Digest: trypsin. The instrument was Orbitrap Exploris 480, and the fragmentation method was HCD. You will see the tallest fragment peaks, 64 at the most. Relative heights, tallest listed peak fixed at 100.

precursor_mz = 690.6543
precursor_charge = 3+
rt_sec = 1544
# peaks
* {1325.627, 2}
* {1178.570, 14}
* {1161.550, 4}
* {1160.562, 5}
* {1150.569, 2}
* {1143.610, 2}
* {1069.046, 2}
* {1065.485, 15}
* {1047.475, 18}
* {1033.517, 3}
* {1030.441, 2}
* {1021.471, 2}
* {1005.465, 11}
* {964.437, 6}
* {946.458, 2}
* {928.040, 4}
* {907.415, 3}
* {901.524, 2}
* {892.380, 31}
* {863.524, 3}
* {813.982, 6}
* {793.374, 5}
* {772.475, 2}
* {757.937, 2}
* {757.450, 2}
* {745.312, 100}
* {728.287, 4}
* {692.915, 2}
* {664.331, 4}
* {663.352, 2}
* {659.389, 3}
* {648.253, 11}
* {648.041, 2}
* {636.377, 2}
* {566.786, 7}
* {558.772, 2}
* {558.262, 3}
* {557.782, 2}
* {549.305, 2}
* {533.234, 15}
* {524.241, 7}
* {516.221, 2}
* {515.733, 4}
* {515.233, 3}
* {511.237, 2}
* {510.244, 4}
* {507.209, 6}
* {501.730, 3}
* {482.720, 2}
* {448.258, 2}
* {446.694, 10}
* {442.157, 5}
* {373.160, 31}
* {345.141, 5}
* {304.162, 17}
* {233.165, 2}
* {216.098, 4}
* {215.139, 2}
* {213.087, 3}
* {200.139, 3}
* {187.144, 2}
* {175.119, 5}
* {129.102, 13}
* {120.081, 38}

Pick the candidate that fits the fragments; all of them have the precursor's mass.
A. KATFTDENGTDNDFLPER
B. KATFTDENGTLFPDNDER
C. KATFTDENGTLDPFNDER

B
Match counts for b and y ions: 12 for A, 20 for B and 16 for C.

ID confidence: 0.99
Fragment annotation: 120.081 (immonium F), 175.119 (y1), 187.144 (internal-TL-CO), 200.139 (b2), 213.087 (internal-PD), 215.139 (internal-TL), 304.162 (y2), 373.160 (y6++), 442.157 (internal-PDND), 446.694 (y7++), 448.258 (b4), 482.720 (b9++), 524.241 (b10-H2O++), 533.234 (y4), 549.305 (b5), 648.253 (y5), 664.331 (b6), 728.287 (y6-NH3), 745.312 (y6), 793.374 (b7), 892.380 (y7), 907.415 (b8), 964.437 (b9), 1005.465 (y8), 1047.475 (b10-H2O), 1065.485 (b10), 1150.569 (a11), 1160.562 (b11-H2O), 1161.550 (b11-NH3), 1178.570 (b11), 1325.627 (b12)